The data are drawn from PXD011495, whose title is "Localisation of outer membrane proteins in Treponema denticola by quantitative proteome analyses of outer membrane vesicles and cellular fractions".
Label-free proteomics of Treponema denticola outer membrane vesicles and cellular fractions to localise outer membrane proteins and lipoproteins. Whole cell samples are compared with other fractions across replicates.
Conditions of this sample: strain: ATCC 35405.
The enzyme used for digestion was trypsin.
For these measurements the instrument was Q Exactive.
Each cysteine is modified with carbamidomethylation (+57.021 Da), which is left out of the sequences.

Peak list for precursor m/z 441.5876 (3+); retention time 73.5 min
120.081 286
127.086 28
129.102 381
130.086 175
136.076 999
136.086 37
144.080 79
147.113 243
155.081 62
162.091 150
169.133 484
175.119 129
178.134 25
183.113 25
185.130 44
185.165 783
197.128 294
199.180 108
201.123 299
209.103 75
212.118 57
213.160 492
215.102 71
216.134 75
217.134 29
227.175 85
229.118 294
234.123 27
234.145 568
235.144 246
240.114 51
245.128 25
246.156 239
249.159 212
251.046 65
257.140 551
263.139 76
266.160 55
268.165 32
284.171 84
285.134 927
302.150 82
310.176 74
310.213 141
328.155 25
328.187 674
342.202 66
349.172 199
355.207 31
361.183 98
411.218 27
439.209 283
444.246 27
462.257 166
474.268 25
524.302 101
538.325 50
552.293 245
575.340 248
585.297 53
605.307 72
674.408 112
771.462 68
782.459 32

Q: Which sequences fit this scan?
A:
* HFPGIPVILDSK (prob. 0.99)

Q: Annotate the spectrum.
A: immonium F 120.08, y1-H2O 129.10, y1-NH3 130.09, y1 147.11, y2-H2O 216.13, y2 234.15, a2 257.14, internal PGI 268.17, b2 285.13, internal FPG 302.15, internal IPV 310.21, internal ILD 342.20, y3 349.17, b4 439.21, y4-H2O 444.25, y4 462.26, a5 524.30, internal PVILD 538.33, b5 552.29, y5 575.34, y6 674.41, y7 771.46

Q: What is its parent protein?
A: Orotidine-5'-phosphate decarboxylase (pyrF, Q73KV7), residues 95 to 106.

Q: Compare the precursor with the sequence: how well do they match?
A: The computed m/z is 441.5871; the error is therefore +1.2 ppm.